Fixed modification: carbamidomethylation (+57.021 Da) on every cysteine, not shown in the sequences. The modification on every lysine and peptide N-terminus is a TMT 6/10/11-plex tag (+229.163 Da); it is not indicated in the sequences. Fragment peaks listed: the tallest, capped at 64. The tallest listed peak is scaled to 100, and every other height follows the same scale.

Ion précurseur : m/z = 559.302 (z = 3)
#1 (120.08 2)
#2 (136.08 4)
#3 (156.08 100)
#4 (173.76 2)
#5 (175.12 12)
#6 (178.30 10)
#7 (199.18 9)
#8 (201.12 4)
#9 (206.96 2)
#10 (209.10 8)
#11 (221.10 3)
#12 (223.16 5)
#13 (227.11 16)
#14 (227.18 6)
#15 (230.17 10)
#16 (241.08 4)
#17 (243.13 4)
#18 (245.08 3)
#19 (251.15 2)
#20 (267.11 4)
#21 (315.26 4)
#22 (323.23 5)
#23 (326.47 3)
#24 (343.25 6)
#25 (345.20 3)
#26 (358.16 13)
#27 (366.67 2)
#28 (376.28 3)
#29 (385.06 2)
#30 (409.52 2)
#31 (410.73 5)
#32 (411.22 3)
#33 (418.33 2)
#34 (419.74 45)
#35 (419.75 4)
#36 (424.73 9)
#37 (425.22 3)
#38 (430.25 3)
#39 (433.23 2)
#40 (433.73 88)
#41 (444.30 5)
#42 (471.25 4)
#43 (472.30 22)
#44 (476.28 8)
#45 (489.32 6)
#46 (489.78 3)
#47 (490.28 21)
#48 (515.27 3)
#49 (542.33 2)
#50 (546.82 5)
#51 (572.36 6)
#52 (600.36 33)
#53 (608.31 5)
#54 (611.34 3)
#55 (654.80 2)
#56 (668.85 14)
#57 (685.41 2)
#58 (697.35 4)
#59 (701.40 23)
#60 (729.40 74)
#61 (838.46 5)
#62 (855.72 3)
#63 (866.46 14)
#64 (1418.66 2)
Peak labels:
156.08  y(1)
227.11  y(2)
697.35  y(6)
343.25  b(1)
472.30  b(2)
600.36  b(3)
729.40  b(4)
866.46  b(5)
433.73  b(5)++
490.28  b(6)++
546.82  b(7)++
611.34  b(8)++
668.85  b(9)++
209.10  y(2)-H2O
424.73  b(5)-H2O++
425.22  b(5)-NH3++
315.26  a(1)
444.30  a(2)
572.36  a(3)
701.40  a(4)
838.46  a(5)
199.18  internal-LL-CO
223.16  internal-HL-CO
227.18  internal-LL
243.13  internal-LE
245.08  internal-ED
251.15  internal-HL
267.11  internal-EH
358.16  internal-LED
471.25  internal-LLED
230.17  tag ion
ID: LEQEHLLEDIAH, 0.99
Modified residues: only the fixed ones
Monoisotopic mass: 1674.8780 Da
Backbone bonds with an ion: 11 of 11
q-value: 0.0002
Protein: Neurofilament heavy polypeptide (Nefh, P19246)
Location: 167-178
Organism: Mus musculus
Termini: one end was not made by the enzyme
Order taken from the database: none

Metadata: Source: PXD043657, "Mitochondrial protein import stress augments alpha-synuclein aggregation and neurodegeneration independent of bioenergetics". The sample is from Mus musculus. Conditions of this sample: material: spinal cord, Triton X-100 insoluble fraction; extract: 0.5% Triton X-100 insoluble fraction. The peptides result from digestion with trypsin. Instrument used: Orbitrap Fusion Lumos.